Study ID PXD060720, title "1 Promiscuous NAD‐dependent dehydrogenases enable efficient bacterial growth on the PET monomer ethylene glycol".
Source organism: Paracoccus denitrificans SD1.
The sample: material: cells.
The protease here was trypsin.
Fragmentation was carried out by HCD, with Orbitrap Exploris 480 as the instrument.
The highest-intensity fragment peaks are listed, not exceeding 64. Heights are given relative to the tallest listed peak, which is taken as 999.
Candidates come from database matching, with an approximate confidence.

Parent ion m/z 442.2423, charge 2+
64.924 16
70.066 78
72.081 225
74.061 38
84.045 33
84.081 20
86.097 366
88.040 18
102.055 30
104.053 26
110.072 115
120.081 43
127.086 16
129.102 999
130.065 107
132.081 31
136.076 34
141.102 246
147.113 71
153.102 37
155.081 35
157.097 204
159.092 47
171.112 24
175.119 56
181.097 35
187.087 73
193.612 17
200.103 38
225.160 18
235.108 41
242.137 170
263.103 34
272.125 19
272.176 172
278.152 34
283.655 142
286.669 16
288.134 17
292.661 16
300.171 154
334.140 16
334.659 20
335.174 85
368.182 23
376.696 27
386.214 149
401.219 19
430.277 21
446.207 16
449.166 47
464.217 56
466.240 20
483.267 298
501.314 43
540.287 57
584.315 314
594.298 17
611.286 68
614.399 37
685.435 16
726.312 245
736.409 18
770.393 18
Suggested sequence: LWTPPGGR [firm]
PTMs: none | Error: -1.3 ppm | Bond coverage: 5 of 7 | Protein match: YlxR domain-containing protein (Pden_2593, A1B586) | Residues: 143-150 | Species: Paracoccus denitrificans | Precursor neutral mass: 882.470 Da | Stretches of unproven order: P5-G7
Fragment ions:
64.924 16 ?
70.066 78 P immonium
72.081 225 ?
74.061 38 T immonium
84.045 33 ?
84.081 20 ?
86.097 366 L/I immonium
88.040 18 ?
102.055 30 ?
104.053 26 ?
110.072 115 ?
120.081 43 ?
127.086 16 ?
129.102 999 ?
130.065 107 ?
132.081 31 ?
136.076 34 ?
141.102 246 ?
147.113 71 ?
153.102 37 ?
155.081 35 ?
157.097 204 ?
159.092 47 W immonium
171.112 24 ?
175.119 56 y1
181.097 35 ?
187.087 73 ?
193.612 17 y4^2
200.103 38 ?
225.160 18 ?
235.108 41 ?
242.137 170 y5^2
263.103 34 ?
272.125 19 ?
272.176 172 a2
278.152 34 ?
283.655 142 y6-H2O^2
286.669 16 ?
288.134 17 ?
292.661 16 y6^2
300.171 154 b2
334.140 16 ?
334.659 20 ?
335.174 85 ?
368.182 23 ?
376.696 27 y7-H2O^2
386.214 149 y4
401.219 19 b3
430.277 21 ?
446.207 16 ?
449.166 47 ?
464.217 56 ?
466.240 20 y5-NH3
483.267 298 y5
501.314 43 ?
540.287 57 ?
584.315 314 y6
594.298 17 ?
611.286 68 ?
614.399 37 ?
685.435 16 ?
726.312 245 ?
736.409 18 ?
770.393 18 y7